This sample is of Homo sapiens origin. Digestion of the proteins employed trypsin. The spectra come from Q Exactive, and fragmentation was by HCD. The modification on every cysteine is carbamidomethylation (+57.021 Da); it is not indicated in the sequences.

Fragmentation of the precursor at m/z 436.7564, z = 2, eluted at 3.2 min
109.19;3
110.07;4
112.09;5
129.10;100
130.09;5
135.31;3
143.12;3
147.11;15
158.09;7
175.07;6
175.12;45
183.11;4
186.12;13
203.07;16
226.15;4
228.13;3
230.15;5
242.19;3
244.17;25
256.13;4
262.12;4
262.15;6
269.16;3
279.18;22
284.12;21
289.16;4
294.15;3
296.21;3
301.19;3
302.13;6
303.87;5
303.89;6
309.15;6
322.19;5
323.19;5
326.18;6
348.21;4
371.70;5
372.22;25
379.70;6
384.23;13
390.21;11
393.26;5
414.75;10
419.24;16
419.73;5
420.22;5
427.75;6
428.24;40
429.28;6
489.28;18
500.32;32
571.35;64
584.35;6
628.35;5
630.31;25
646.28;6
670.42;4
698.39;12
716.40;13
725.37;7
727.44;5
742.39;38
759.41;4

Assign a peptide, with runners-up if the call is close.
1. INRVTNR (very high)

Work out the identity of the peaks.
y1 (175.12), precursor-NH3++ (428.24), y6-NH3 (742.39), y4 (489.28), b3 (384.23), b6 (698.39), y3 (390.21), y1-NH3 (158.09), b5 (584.35), precursor-H2O++ (427.75), y5-NH3 (628.35), y5++ (323.19), imm(R-NH3) (112.09), y6-NH3++ (371.70), y2 (289.16), b2 (228.13)

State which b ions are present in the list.
b2, b3, b5 and b6.